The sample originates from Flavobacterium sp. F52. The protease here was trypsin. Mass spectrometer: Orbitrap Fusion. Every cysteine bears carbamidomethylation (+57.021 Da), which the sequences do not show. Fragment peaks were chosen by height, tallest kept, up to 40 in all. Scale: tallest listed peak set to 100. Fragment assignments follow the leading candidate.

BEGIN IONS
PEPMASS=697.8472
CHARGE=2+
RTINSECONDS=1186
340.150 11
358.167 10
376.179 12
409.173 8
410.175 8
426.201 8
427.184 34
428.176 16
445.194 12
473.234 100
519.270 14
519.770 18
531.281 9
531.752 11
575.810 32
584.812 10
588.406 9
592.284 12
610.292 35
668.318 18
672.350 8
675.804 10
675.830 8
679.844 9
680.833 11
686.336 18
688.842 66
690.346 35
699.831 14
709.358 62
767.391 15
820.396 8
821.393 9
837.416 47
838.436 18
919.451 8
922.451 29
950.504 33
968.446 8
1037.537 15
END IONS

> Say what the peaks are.
376.179 [y3 +NDK], 473.234 [y4 +P], 610.292 [y5 +H], 709.358 [y6 +V], 837.416 [y7 +Q], 950.504 [y8 +I], 1037.537 [y9 +S], 519.270 [y9++], 575.810 [y10++ +L], 358.167 [b3 +EDL], 445.194 [b4 +S], 686.336 [b6 +IQ], 922.451 [b8 +VH], 592.284 [y5-H2O], 820.396 [y7-NH3], 340.150 [b3-H2O], 427.184 [b4-H2O], 668.318 [b6-H2O], 767.391 [b7-H2O], 688.842 [p-H2O++], 519.770 [y9++ 13C]

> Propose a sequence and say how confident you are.
EDLSIQVHPNDK [0.99]

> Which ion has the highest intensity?
Ion y4 is the peak at m/z 473.234: the last 4 residues (PNDK), charge 1+.

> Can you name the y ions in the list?
y3, y4, y5, y6, y7, y8, y9 and y10.